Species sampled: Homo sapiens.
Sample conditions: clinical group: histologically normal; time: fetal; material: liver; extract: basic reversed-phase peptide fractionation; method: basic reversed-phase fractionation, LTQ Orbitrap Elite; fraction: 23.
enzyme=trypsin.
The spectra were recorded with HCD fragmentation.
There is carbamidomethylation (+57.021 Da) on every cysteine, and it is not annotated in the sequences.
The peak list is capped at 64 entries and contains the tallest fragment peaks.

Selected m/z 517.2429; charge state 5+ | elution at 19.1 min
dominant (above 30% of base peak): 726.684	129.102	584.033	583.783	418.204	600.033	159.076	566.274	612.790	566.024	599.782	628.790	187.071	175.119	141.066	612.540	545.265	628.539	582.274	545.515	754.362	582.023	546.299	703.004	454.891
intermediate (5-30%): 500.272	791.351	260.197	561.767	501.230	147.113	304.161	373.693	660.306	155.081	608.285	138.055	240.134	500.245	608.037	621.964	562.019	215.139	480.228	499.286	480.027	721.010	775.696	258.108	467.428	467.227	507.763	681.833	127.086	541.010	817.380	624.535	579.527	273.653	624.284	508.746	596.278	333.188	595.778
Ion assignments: [(175.12, "y1 +R"), (304.16, "y2 +E"), (418.20, "y3 +N"), (546.30, "y4 +K"), (273.65, "y4++"), (373.69, "y6++ +AE"), (681.83, "y11++"), (454.89, "y11+++"), (621.96, "y15+++"), (660.31, "y16+++ +D"), (703.00, "y17+++ +K"), (726.68, "y18+++ +A"), (775.70, "y19+++ +M(ox)"), (480.03, "y20^5 +A"), (187.07, "b2 +AD"), (258.11, "b3 +A"), (480.23, "y8-NH3++"), (159.08, "a2"), (501.23, "EKNE internal")]
What it could be:
1. ADAM(ox)AKDRSEEERTTEAEKNER, 0.99
Modified residues: oxidation on M4
Intensity explained: 31%
Cleavages seen: 12 of 21
From protein: Moesin (MSN, P26038)
Residues: 496-517
Organism: Homo sapiens
Measured neutral mass: 2581.178 Da
Residues the ladder does not order: A1-D2, R8-E11, E12-E16, A17-E18